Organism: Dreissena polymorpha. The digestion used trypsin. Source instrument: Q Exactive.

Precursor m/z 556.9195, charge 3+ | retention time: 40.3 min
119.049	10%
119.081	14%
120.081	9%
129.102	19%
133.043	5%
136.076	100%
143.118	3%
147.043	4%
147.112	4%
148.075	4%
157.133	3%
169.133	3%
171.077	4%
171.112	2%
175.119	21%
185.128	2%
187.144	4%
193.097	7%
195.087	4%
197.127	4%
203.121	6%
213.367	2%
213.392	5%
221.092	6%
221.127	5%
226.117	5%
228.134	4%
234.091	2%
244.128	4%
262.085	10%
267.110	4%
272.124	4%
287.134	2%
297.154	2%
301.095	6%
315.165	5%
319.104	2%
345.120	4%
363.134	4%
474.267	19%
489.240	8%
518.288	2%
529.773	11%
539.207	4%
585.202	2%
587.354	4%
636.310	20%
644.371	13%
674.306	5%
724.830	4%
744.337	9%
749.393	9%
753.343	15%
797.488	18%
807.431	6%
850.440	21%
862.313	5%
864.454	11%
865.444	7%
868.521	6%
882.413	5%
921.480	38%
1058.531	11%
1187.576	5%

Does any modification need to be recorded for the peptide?
Yes. Modification entry: carbamidomethylation on C4.

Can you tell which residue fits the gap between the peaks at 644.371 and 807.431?
The observed gap, 163.060, agrees with the residue mass of tyrosine (Y), 163.063.

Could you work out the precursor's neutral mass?
M = (m/z − 1.00728) × 3 = 1667.737 Da.

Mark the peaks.
y1 +R = 175.119, y4 +GLE = 474.267, y5 +L = 587.354, y6 +G = 644.371, y7 +Y = 807.431, y8 +G = 864.454, y9 +G = 921.480, y10 +H = 1058.531, y10²⁺ = 529.773, y11 +E = 1187.576, y12²⁺ +C(cam) = 674.306, y13²⁺ +T = 724.830, y14²⁺ +G = 753.343, b2 +YG = 221.092, b8 = 862.313, y2-NH3 = 287.134, y14-H2O²⁺ = 744.337, a2 = 193.097, int GL-CO = 143.118, int GL = 171.112, int HG = 195.087, int GLG = 228.134, int TC(cam)-CO = 234.091, int TC(cam) = 262.085, int EH = 267.110, int GTC(cam)-H2O = 301.095, int GTC(cam) = 319.104, imm(C(cam)) = 133.043, imm(Y) = 136.076

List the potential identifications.
YGTC(cam)EHGGYGLGLER
Posterior probability: 99%
Also possible: -

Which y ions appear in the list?
y1, y4, y5, y6, y7, y8, y9, y10, y11, y12, y13 and y14.

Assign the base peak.
The peak at m/z 136.076 is imm(Y): the immonium ion of tyrosine.